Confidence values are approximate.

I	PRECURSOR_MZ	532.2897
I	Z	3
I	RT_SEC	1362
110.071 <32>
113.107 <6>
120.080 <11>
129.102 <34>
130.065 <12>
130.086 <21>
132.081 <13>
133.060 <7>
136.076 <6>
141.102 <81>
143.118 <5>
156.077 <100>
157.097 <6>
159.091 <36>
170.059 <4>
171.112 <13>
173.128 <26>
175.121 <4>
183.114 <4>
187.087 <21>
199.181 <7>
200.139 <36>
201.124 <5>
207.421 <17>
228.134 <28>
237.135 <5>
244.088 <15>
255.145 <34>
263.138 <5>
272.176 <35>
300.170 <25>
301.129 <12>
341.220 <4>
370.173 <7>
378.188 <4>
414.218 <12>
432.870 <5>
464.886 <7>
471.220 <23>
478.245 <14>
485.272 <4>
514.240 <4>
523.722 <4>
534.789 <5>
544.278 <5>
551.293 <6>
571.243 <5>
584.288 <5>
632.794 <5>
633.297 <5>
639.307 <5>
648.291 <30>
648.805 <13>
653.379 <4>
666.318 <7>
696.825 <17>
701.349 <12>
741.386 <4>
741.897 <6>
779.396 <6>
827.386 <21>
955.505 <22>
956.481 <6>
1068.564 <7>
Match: LWNLIKDQITDVH, confident
Formula: C73H115N19O21; Error: -2.6 ppm; Backbone bonds with an ion: 10 of 12; Observed mass: 1593.847 Da; Termini: one end was not made by the enzyme
Labelled peaks: {"y(1)": 156.077, "W immonium": 159.091, "a(2)": 272.176, "y(2)": 255.145, "H immonium": 110.071, "b(2)": 300.170, "y(4)": 471.220, "y(7)": 827.386, "y(8)^2+": 478.245, "b(3)": 414.218, "y(3)": 370.173, "y(9)": 1068.564, "y(2)-H2O": 237.135, "y(9)^2+": 534.789, "int(NLI)": 341.220, "int(IKDQ)": 485.272, "y(12)^2+": 741.386}

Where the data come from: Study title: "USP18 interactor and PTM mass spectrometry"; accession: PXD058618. Sample organism: Homo sapiens. The study asks which features make USP18 specific for deconjugating ISG15, by comparison with its inactive paralog USP41. For mass spectrometry, USP18 was expressed in HEK293T cells, pulled down by FLAG immunoprecipitation (with FLAG-tagged ISG15), and the USP18 gel band was analysed for interactors and post-translational modifications against a control pulldown. The sample: strain: HEK293T; material: cells (immunoprecipitate gel band); extract: anti-FLAG immunoprecipitation. The enzyme used for digestion was trypsin. Instrument: Q Exactive HF, HCD.